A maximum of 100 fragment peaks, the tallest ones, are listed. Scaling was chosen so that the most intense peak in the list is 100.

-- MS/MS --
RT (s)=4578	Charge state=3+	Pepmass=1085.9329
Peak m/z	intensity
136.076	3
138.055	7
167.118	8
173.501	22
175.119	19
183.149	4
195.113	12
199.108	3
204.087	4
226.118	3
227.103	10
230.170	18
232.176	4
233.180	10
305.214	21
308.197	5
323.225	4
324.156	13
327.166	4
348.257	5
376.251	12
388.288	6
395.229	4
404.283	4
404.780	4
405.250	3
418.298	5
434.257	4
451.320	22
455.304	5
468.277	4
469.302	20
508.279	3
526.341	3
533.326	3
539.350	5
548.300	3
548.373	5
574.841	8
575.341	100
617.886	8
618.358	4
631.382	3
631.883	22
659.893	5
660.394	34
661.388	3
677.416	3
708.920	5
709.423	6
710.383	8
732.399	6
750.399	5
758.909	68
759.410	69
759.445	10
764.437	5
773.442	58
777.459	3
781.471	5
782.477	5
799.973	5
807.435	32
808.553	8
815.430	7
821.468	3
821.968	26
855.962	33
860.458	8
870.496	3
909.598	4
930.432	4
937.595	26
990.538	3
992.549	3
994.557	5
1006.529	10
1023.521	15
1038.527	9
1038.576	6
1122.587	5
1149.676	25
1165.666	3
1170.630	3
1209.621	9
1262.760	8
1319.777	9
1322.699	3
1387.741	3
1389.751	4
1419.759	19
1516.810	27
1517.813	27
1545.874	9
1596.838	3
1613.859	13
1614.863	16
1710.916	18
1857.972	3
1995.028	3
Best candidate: (tmtpro)-AK(tmtpro)EPDIGPEPPPPLSVYQNGTATIR (confident)
PTMs: a TMTpro tag on the N-terminus and a TMTpro tag on K2
Calculated monoisotopic mass: 3254.7796 Da
Mass error: -0.8 ppm
Share of listed intensity explained: 76%
Bond coverage: 19 of 24
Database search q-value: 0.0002
Protein: Caskin-1 (Caskin1, Q8VHK2)
Position in protein: 1155-1179
Organism: Rattus norvegicus
Neutral mass: 3254.777 Da
Explained peaks: imm Y (136.076), int PP-28 (167.118), y1 (175.119), int PP (195.113), int EP-28 (199.108), int EP (227.103), whole tag (305.214), int PPL (308.197), int PEP (324.156), a1 (348.257), b1 (376.251), int PPLS (395.229), b2^2+ (404.780), int PPPL (405.250), b3^2+ (469.302), b5^2+ (575.341), y6 (618.358), b6^2+ (631.883), b7^2+ (660.394), b8^2+ (708.920), b8^2+ 13C (709.423), y13^2+ (710.383), y7 (732.399), y14-17^2+ (750.399), y14^2+ (758.909), y14^2+ 13C (759.410), b9-18^2+ (764.437), b9^2+ (773.442), y15^2+ (807.435), b2 (808.553), b10^2+ (821.968), y16^2+ (855.962), y8 (860.458), b11^2+ (870.496), a3 (909.598), b3 (937.595), y9 (1023.521), y10 (1122.587), b5 (1149.676), y11 (1209.621), b6 (1262.760), b7 (1319.777), y12 (1322.699), b21-18^2+ (1389.751), y13 (1419.759), y14 (1516.810), y14 13C (1517.813), b9 (1545.874), y15-17 (1596.838), y15 (1613.859), y15 13C (1614.863), y16 (1710.916)

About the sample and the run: Origin (species): Rattus norvegicus. Recorded for this sample: material: whole brain. Protease for the digest: trypsin. Fragmentation by HCD; spectra measured on Orbitrap Fusion.